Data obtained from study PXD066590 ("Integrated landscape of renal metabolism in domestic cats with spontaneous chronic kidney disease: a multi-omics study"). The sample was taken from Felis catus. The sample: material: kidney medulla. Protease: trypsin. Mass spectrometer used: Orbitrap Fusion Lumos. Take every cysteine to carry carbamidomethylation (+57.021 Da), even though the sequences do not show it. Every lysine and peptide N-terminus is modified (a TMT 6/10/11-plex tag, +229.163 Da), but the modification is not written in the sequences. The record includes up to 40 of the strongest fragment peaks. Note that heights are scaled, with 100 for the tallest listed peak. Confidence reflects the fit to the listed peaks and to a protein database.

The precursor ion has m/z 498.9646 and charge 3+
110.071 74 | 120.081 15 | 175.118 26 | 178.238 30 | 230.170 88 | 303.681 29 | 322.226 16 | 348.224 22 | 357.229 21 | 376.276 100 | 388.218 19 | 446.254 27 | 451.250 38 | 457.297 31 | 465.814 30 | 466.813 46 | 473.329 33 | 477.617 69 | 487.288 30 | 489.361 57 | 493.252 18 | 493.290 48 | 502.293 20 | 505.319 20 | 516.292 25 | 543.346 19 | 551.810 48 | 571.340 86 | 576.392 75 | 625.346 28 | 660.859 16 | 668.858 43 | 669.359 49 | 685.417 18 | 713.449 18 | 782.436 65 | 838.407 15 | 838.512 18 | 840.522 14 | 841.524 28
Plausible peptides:
- INNPNHSIK (0.99)
Theoretical neutral mass: 1493.8720 Da
Cleavages seen: 6 of 8
Protein match: Armadillo repeat-containing domain-containing protein (LYPLA2, A0ABI7XYJ4)
Order not fixed by the main ion series: I1-N2, P4-N5
Annotation:
110.071 74 H immonium | 120.081 15 n/a | 175.118 26 n/a | 178.238 30 n/a | 230.170 88 whole tag | 303.681 29 n/a | 322.226 16 n/a | 348.224 22 y4-H2O²⁺ | 357.229 21 y4²⁺ | 376.276 100 y1 | 388.218 19 n/a | 446.254 27 n/a | 451.250 38 b6-H2O²⁺ | 457.297 31 b2 | 465.814 30 n/a | 466.813 46 n/a | 473.329 33 n/a | 477.617 69 n/a | 487.288 30 n/a | 489.361 57 y2 | 493.252 18 n/a | 493.290 48 precursor-NH3³⁺ | 502.293 20 n/a | 505.319 20 n/a | 516.292 25 n/a | 543.346 19 a3 | 551.810 48 n/a | 571.340 86 b3 | 576.392 75 y3 | 625.346 28 n/a | 660.859 16 n/a | 668.858 43 n/a | 669.359 49 n/a | 685.417 18 n/a | 713.449 18 y4 | 782.436 65 b5 | 838.407 15 n/a | 838.512 18 n/a | 840.522 14 n/a | 841.524 28 n/a